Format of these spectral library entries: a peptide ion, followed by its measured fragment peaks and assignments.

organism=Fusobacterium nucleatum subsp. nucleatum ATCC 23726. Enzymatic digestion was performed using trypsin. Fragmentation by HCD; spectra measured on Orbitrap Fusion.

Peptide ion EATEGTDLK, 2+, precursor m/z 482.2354
102.055	24	a1
110.071	10	?
120.081	10	?
129.097	6	?
129.102	100	y1-H2O
130.086	29	y1-NH3
136.076	13	?
141.066	6	?
147.113	63	y1
149.155	6	?
149.160	12	?
149.165	8	?
149.170	22	?
149.176	23	?
149.181	13	?
149.186	13	?
149.191	9	?
155.082	33	?
157.133	7	?
173.092	43	a2
173.450	31	?
173.460	9	?
183.077	33	b2-H2O
185.092	6	?
187.072	10	internal-EG
201.087	17	b2
201.124	6	?
203.103	25	internal-TE-CO
213.087	11	internal-TE-H2O
218.150	7	?
226.119	6	?
230.150	6	?
231.098	16	internal-TE
237.135	6	?
238.119	8	?
242.186	8	y2-H2O
248.449	6	?
249.160	13	?
256.093	12	internal-GTD-H2O
256.130	7	?
260.197	72	y2
266.113	7	?
270.109	7	?
274.104	13	internal-GTD
284.124	18	b3-H2O
336.119	27	?
359.193	9	?
375.107	10	?
375.224	16	y3
385.137	12	?
395.156	14	?
403.145	6	internal-EGTD
416.251	6	?
417.253	7	?
453.265	56	?
476.273	7	y4
486.184	8	?
504.195	7	?
515.282	10	y5-H2O
533.293	65	y5
539.263	6	?
644.327	15	y6-H2O
662.336	23	y6
763.385	20	y7
Confidence: near certain

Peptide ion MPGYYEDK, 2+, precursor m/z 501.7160
102.055	10	imm. E
104.053	40	imm. M
110.071	39	?
120.081	20	?
129.066	12	?
129.102	100	y1-H2O
130.050	15	?
130.086	33	y1-NH3
136.076	54	imm. Y
147.113	56	y1
155.082	22	?
157.061	10	?
169.061	8	?
175.072	33	?
175.119	19	?
181.097	24	?
183.113	10	?
185.056	8	?
185.165	7	?
186.088	13	?
197.129	14	?
199.181	17	?
200.140	6	?
203.067	8	?
209.093	6	?
215.139	22	?
226.119	21	?
235.120	8	?
237.124	19	?
240.098	8	?
243.134	22	?
244.130	16	y2-H2O
247.108	6	?
258.145	9	?
260.198	23	?
261.156	31	?
262.140	28	y2
265.119	21	?
268.094	7	?
276.156	6	?
286.104	13	?
293.114	23	?
299.140	7	?
318.146	23	internal-PGY
373.173	13	y3-H2O
391.183	6	y3
394.162	6	?
408.141	9	internal-YED
408.225	31	?
436.196	16	y7^2+
453.215	10	?
492.259	6	?
497.259	17	?
519.258	16	?
537.268	23	?
554.247	16	y4
700.332	25	?
717.311	9	y5
725.280	8	internal-PGYYED
743.384	7	?
760.396	9	?
774.332	33	y6
801.381	7	?
871.387	14	y7
Confidence: near certain

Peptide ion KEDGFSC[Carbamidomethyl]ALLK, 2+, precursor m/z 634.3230
120.081	13	imm. F
129.066	6	?
129.102	100	y1-H2O
130.086	30	y1-NH3
136.076	14	?
143.118	11	?
147.113	56	y1
171.113	9	?
173.452	6	?
175.119	9	?
185.165	7	?
199.181	42	internal-LL-CO
201.087	6	?
213.124	6	?
215.139	9	?
216.098	8	?
227.176	23	internal-LL
233.096	6	?
240.135	18	b2-H2O
241.119	5	b2-NH3
242.187	9	y2-H2O
243.135	10	?
244.093	6	?
258.146	10	b2
260.198	51	y2
261.091	44	?
291.167	6	?
319.108	12	internal-SC[Carbamidomethyl]A
345.160	7	internal-C[Carbamidomethyl]AL
356.219	14	?
358.157	6	?
373.173	10	b3
373.282	20	y3
374.176	31	?
378.199	14	?
432.192	8	internal-SC[Carbamidomethyl]AL
444.319	8	y4
507.243	6	?
545.286	11	?
577.264	6	b5
578.277	5	?
604.350	8	y5
620.214	5	?
636.299	7	?
638.226	9	?
666.831	7	?
691.383	13	y6
733.313	10	?
751.310	7	?
798.365	19	?
824.326	9	b7
867.370	6	a8
877.353	5	b8-H2O
878.342	5	b8-NH3
895.364	30	b8
895.473	18	y8
911.450	7	?
980.455	6	a9
1008.448	20	b9
1010.499	27	y9
1040.492	9	?
1042.526	5	?
1121.534	7	b10
1139.543	20	y10
Confidence: near certain

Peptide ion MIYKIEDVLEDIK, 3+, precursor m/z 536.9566
136.076	48	imm. Y
147.113	34	y1
155.082	6	?
155.118	5	?
172.116	48	?
173.453	14	?
175.119	6	?
183.113	5	?
191.118	5	?
199.181	4	?
200.140	34	?
201.124	4	?
215.139	4	internal-IE-CO
217.137	100	a2
228.135	16	?
234.145	6	?
242.187	6	y2-H2O
243.134	11	internal-IE
245.077	9	internal-ED
245.132	12	b2
247.145	5	?
249.160	12	internal-IY-CO
260.197	48	y2
268.166	5	?
270.182	6	?
275.140	5	?
277.155	5	internal-IY
283.145	23	?
292.166	28	internal-YK
311.140	7	?
341.219	10	?
344.146	8	internal-EDV
348.193	5	?
358.162	34	internal-IED
375.225	16	y3
387.240	5	?
405.250	13	internal-IYK
429.236	6	?
457.230	17	internal-IEDV
486.257	11	y4-H2O
501.304	35	?
504.268	17	y4
550.336	5	?
572.258	5	?
601.339	8	y10^2+
617.352	26	y5
621.373	20	?
640.354	5	?
649.320	6	?
649.378	5	b5
701.300	5	?
716.421	11	y6
734.458	40	?
753.436	5	?
761.456	4	?
814.387	6	?
831.448	13	y7
847.541	29	?
893.446	8	b7
942.478	11	y8-H2O
960.489	22	y8
1073.573	33	y9
1105.543	4	?
1201.669	5	y10
Confidence: near certain

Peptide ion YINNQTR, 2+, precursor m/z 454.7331
101.071	5	imm. Q
102.055	5	?
110.072	3	?
119.049	3	?
129.102	19	?
130.086	10	?
131.118	3	?
136.076	100	imm. Y
145.098	6	?
147.113	12	?
149.158	4	?
149.164	4	?
149.169	8	?
149.175	9	?
149.180	5	?
149.185	4	?
149.191	3	?
157.134	55	?
158.092	3	y1-NH3
173.092	3	?
173.449	7	?
173.458	3	?
175.119	11	y1
180.102	4	?
184.072	2	?
185.129	8	?
186.124	2	?
195.077	4	?
204.135	8	?
212.103	6	internal-QT-H2O
213.087	4	?
218.150	5	?
225.123	3	?
229.094	3	internal-NN
230.114	6	internal-QT
242.151	4	?
249.091	3	?
249.160	45	a2
276.167	6	y2
277.085	3	?
277.156	4	b2
319.198	9	?
330.171	3	?
341.146	5	?
342.214	2	?
343.199	4	?
405.143	3	?
420.209	5	?
430.230	5	?
442.193	3	?
447.257	5	?
501.243	2	y4-NH3
518.269	12	y4
548.212	2	?
576.299	5	?
588.286	2	?
598.262	4	?
615.286	15	b5-H2O
632.312	79	y5
643.282	6	?
659.337	24	?
723.336	13	?
728.370	3	y6-NH3
745.396	14	y6
Confidence: near certain